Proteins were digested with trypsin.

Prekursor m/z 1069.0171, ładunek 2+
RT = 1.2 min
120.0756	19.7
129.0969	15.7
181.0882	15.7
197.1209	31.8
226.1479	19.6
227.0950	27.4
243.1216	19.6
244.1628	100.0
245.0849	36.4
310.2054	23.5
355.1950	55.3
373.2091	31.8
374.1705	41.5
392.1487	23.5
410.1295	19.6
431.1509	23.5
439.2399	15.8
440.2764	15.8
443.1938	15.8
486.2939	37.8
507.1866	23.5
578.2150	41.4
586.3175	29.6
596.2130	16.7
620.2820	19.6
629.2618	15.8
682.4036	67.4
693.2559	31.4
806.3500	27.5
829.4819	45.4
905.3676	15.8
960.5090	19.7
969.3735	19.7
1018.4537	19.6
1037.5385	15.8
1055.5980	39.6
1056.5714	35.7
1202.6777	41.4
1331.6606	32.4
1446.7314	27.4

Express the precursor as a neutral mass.
2136.020 Da, from (m/z − 1.00728) × 2.

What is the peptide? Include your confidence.
LPM[Oxidation]FDADEFPEFPVIEPK, probability 0.99

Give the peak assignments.
y2 = 244.1628, y3-18 = 355.1950, y3 = 373.2091, int. EFP = 374.1705, int. DEF = 392.1487, y4 = 486.2939, b5 = 620.2820, y6 = 682.4036, int. PM[Oxidation]FDAD = 693.2559, b7 = 806.3500, y7 = 829.4819, b9-64 = 1018.4537, y9 = 1055.5980, y12 = 1446.7314

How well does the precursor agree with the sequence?
The computed m/z is 1069.0135; the error is therefore +3.3 ppm.

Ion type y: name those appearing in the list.
y2, y3, y4, y6, y7, y9 and y12.